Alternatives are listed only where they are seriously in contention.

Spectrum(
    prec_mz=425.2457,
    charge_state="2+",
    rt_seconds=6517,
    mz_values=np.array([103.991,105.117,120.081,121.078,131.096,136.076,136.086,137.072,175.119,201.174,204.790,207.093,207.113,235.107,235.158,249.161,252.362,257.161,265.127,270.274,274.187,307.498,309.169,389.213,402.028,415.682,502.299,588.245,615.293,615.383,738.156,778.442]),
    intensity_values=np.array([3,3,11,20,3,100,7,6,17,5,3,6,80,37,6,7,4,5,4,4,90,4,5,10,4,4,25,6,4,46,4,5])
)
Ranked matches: {"AYLIDVR": "very high"}
Modifications: none; Molecular formula: C39H64N10O11; Calculated monoisotopic mass: 848.4756 Da; Error: +1.5 ppm; Share of listed intensity explained: 77%; Bond coverage: 6 of 6; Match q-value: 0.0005; Order taken from the database: none
Fragment assignments:
- 175.119: y1 +R
- 274.187: y2 +V
- 389.213: y3 +D
- 502.299: y4 +I
- 615.383: y5 +L
- 778.442: y6 +Y
- 235.107: b2 +AY
- 257.161: y2-NH3
- 207.113: a2
- 136.076: Imm-Y

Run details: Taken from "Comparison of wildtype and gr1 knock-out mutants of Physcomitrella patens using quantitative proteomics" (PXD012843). organism=Physcomitrium patens. enzyme=trypsin. Acquisition details: instrument Q Exactive, fragmentation HCD.